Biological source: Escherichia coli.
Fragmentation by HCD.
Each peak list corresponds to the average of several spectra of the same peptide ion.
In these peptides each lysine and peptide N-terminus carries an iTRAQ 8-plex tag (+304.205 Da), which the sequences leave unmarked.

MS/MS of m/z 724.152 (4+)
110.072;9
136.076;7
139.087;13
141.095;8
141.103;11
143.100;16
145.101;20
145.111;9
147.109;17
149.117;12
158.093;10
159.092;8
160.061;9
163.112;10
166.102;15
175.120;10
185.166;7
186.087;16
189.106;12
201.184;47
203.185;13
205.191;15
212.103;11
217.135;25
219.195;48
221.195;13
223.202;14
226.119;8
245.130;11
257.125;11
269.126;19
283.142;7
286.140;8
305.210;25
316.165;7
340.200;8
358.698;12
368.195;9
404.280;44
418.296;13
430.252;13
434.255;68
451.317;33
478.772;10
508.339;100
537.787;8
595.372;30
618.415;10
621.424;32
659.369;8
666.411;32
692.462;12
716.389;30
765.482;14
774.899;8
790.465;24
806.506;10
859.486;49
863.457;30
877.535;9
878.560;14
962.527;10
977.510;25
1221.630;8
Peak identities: internal PNG (269.126) | internal PQG (283.142) | internal VAD (286.140) | intact tag (305.210) | internal PNGV (368.195) | b1 (434.255) | y1 (451.317) | y2 (508.339) | y3 (595.372) | b3 (659.369) | y4 (666.411) | b4 (716.389) | y5 (765.482) | b5 (863.457) | y6 (878.560) | b6 (962.527)
Ranking:
1) EPQGFVADATINTPNGVLVASGK (prob. 99%)
Mods: only the fixed ones
Monoisotopic mass: 2892.5806 Da
Matched intensity: 37%
Residues the ladder does not order: P2-Q3, A7-V17